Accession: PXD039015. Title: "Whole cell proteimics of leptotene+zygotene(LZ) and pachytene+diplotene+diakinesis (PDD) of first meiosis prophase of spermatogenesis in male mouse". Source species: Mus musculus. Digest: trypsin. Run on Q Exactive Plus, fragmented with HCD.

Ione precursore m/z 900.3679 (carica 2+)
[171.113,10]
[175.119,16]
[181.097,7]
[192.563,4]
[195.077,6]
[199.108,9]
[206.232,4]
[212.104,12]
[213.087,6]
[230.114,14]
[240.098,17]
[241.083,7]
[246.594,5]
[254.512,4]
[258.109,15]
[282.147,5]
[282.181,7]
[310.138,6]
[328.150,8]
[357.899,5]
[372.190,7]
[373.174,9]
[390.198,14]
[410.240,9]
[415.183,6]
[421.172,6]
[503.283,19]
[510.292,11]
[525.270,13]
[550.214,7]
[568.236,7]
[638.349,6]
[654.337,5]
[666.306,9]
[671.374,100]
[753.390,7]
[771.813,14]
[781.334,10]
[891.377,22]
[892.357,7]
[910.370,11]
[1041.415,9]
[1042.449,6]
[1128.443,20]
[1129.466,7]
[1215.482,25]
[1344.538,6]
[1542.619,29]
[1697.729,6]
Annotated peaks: y14 (1542.619), y11 (1215.482), y10 (1128.443), b2-H2O (240.098), y1 (175.119), b2 (258.109), a2 (230.114), y14²⁺ (771.813), y8 (910.370), int PT-CO (171.113), y7 (781.334), int PT (199.108), y9 (1041.415), y6 (666.306), int EPT (328.150), b2-NH3 (241.083), int PT-H2O (181.097), y8-H2O (892.357), int EPT-H2O (310.138), y12 (1344.538), int PTES (415.183)
Putative peptide: QEPTESSMEDSSTTDR
Confidence: 0.99
Modifications: none; Monoisotopic mass: 1798.7163 Da; Precursor mass error: +2.7 ppm; Backbone bonds with an ion: 9 of 15; Source protein: B-TFIID TATA-box binding protein associated factor 1 (Btaf1, E9QAE3); Organism: Mus musculus; Order taken from the database: Q1-E2, P3-T4, S11-D15